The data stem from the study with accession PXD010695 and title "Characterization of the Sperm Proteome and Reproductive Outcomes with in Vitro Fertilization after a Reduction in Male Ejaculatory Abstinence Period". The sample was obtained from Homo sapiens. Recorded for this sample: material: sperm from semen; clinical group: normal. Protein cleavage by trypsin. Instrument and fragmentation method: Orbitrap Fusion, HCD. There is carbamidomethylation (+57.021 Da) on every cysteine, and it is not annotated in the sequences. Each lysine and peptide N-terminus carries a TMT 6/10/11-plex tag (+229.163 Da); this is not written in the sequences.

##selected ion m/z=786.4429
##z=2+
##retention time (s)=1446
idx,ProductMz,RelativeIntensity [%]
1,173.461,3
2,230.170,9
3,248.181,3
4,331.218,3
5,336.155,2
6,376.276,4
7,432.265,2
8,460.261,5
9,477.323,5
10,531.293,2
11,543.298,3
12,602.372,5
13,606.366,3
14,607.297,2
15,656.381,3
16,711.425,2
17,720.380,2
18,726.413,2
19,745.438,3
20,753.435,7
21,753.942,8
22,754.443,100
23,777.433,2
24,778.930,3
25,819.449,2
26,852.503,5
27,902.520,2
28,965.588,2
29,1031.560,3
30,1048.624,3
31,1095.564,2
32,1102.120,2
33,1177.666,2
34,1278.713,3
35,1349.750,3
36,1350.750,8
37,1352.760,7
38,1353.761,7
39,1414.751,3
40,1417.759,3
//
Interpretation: TEM[Oxidation]IVFETK
P(correct): 0.99
Monoisotopic mass: 1570.8682 Da
Mass error: +1.9 ppm
Bonds covered: 8 of 8
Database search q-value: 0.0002
Protein's organism: Homo sapiens
Stretches of unproven order: none
Labelled peaks: 376.276 -> y1, 477.323 -> y2, 606.366 -> y3, 753.435 -> y4, 852.503 -> y5, 965.588 -> y6, 331.218 -> b1, 460.261 -> b2, 607.297 -> b3, 720.380 -> b4, 819.449 -> b5, 1095.564 -> b7, 1048.624 -> y7-CH4SO, 1177.666 -> y8-CH4SO, 543.298 -> b3-CH4SO, 656.381 -> b4-CH4SO, 902.520 -> b6-CH4SO, 1031.560 -> b7-CH4SO, 432.265 -> a2, 754.443 -> p-CH4SO²⁺, 777.433 -> p-H2O²⁺, 230.170 -> cleaved tag